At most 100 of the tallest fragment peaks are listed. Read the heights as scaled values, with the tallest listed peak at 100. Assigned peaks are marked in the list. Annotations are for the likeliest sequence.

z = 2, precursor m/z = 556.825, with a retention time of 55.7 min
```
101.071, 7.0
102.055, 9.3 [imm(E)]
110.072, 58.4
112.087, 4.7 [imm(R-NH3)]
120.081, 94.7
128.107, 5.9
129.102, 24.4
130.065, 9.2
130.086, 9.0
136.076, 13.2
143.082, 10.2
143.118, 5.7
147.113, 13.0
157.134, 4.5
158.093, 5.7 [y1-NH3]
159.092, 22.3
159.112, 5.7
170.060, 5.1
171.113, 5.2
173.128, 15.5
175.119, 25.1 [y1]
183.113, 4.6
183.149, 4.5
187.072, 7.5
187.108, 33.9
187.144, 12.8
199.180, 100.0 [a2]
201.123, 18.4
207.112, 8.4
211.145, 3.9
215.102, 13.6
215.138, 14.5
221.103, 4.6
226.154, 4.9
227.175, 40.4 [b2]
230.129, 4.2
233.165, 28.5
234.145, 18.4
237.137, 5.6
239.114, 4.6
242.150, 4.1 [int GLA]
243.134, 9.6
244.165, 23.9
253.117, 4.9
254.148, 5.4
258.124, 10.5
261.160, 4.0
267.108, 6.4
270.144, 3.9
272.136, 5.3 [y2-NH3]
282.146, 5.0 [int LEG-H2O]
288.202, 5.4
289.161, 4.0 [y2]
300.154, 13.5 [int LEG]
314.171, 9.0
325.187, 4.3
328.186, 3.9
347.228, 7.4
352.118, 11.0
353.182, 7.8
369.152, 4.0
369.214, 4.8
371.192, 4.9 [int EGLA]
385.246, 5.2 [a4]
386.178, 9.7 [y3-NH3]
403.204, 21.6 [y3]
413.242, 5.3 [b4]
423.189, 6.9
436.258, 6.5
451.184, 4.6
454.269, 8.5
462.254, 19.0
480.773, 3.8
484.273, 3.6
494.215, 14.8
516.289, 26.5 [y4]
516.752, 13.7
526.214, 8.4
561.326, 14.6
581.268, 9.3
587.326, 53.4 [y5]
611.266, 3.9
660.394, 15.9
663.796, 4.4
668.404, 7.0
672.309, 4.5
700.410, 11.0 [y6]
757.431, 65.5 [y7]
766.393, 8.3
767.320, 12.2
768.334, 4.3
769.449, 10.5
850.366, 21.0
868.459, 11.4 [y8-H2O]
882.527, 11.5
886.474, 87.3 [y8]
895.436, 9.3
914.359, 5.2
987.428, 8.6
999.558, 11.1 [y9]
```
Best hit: LLEGLAINNR, 99%
PTMs: none; Chemical formula: C48H85N15O15; Monoisotopic mass: 1111.6350 Da; Backbone bonds with an ion: 9 of 9; Organism: Drosophila melanogaster; Measured neutral mass: 1111.635 Da; Order not shown by the fragments: none

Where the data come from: The sample was obtained from Drosophila melanogaster. The digestion used trypsin. Run on Q Exactive, fragmented with HCD.